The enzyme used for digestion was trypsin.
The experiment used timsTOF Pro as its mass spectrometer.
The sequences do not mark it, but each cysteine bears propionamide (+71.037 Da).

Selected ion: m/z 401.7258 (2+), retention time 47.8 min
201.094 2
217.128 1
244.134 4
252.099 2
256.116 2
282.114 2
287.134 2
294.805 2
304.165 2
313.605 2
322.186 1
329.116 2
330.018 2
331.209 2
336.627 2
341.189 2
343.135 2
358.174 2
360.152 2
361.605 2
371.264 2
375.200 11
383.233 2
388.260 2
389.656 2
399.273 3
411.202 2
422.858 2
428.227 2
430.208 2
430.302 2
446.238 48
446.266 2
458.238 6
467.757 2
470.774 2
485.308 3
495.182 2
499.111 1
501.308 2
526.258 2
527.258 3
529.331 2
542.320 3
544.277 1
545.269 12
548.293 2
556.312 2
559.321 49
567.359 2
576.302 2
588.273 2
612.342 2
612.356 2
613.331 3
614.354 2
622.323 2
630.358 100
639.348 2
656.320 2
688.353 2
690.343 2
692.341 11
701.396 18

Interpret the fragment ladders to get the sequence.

In neutral form, the 2+ precursor at m/z 401.7258 has a mass of 801.437 Da.

Starting from water plus a proton (19.018), the y series reads from the C-terminus:
y2 304.165: +285.147 = tentatively E + R, or V + W, order unknown
y3 375.200: +71.035 = A
y4 446.238: +71.038 = A
y5 559.321: +113.083 = L/I
y6 630.358: +71.037 = A
y7 701.396: +71.038 = A
From the final y ion to the whole peptide (MH+): 101.05 = T

From these steps alone: TAALAA<285.147>. L stands for leucine or isoleucine, which have the same mass.

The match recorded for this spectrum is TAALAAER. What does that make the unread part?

285.147 = ER (calculated 285.144)
Whole peptide: calculated 801.434 Da, measured 801.437.

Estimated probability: 99%
Interpreted peaks: [(304.165, "y2"), (375.200, "y3"), (446.238, "y4"), (559.321, "y5"), (630.358, "y6"), (701.396, "y7"), (287.134, "y2-NH3"), (358.174, "y3-NH3"), (428.227, "y4-H2O"), (612.342, "y6-H2O"), (613.331, "y6-NH3")]